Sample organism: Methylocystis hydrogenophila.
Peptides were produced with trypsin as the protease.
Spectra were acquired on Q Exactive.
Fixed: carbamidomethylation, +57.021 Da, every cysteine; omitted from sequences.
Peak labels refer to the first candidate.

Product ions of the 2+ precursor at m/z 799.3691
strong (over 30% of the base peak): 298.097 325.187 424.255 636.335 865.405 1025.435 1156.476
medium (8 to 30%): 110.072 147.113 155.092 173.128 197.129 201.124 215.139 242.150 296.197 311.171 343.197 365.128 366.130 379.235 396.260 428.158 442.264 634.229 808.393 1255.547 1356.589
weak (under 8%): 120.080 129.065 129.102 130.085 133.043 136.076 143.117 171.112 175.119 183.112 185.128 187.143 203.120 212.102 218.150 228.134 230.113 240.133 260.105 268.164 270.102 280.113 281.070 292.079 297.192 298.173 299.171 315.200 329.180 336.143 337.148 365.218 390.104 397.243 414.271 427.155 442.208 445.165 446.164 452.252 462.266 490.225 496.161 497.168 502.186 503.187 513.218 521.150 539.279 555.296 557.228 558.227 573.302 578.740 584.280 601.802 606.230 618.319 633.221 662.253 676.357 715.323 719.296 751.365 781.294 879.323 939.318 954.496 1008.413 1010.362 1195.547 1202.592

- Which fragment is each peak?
  y1 +K at 147.113, y2 +A at 218.150, y3 +F at 365.218, y4 +S at 452.252, y5 +S at 539.279, y6 +P at 636.335, y7 +D at 751.365, y8 +G at 808.393, y9 +G at 865.405, y10 +C at 1025.435, y10(2+) at 513.218, y11 +M at 1156.476, y11(2+) at 578.740, y12 +V at 1255.547, y13 +T at 1356.589, b2 +GA at 129.065, b3 +L at 242.150, b4 +T at 343.197, b5 +V at 442.264, b6 +M at 573.302, y1-H2O at 129.102, y1-NH3 at 130.085, y2-NH3 at 201.124, y6-H2O at 618.319, y10-NH3 at 1008.413, b4-H2O at 325.187, b5-H2O at 424.255, b6-H2O at 555.296, b7-H2O at 715.323, a4 at 315.200, a5 at 414.271, int(AL) at 185.128, int(LT-CO) at 187.143, int(LT-H2O) at 197.129, int(LT) at 215.139, int(MC) at 292.079, F immonium at 120.080, C(cam) immonium at 133.043

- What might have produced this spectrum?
  GALTVMCGGDPSSFAK
Reliability: 0.99

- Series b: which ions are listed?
  b2, b3, b4, b5 and b6.